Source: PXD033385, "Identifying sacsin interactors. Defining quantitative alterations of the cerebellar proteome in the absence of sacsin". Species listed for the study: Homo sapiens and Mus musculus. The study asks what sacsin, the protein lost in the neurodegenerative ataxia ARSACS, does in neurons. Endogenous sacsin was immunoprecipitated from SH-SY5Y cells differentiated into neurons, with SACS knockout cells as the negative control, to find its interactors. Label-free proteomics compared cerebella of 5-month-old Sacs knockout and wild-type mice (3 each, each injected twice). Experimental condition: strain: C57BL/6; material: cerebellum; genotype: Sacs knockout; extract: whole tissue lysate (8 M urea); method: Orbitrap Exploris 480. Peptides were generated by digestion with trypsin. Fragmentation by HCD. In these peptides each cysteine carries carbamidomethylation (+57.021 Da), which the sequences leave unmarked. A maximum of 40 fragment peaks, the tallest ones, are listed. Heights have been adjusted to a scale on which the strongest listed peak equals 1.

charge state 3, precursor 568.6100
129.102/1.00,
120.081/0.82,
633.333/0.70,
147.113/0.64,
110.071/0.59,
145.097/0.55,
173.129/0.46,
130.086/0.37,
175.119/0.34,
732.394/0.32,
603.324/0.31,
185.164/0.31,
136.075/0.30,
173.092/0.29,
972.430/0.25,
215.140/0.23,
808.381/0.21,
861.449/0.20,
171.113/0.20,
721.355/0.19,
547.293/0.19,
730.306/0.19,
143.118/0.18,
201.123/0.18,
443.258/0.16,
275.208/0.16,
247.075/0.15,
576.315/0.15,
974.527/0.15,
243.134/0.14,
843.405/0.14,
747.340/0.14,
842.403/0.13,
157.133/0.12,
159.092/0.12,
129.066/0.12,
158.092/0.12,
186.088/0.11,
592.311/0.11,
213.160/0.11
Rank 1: MDFQHAIEVGSTNVR - confident
Mass error: -0.9 ppm; Bond coverage: 7 of 14; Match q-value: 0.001; Protein match: Pyridoxal phosphate homeostasis protein (Plpbp, Q9Z2Y8); Residues: 227-241; Residues whose order the peaks leave open: M1-D2, F3-A6, S11-V14
Peaks accounted for:
m/z 110.07: immonium H
m/z 120.08: immonium F
m/z 158.09: y1-NH3
m/z 175.12: y1
m/z 247.08: b2
m/z 576.32: y5
m/z 633.33: y6
m/z 730.31: b6
m/z 732.39: y7
m/z 861.45: y8
m/z 972.43: b8
m/z 974.53: y9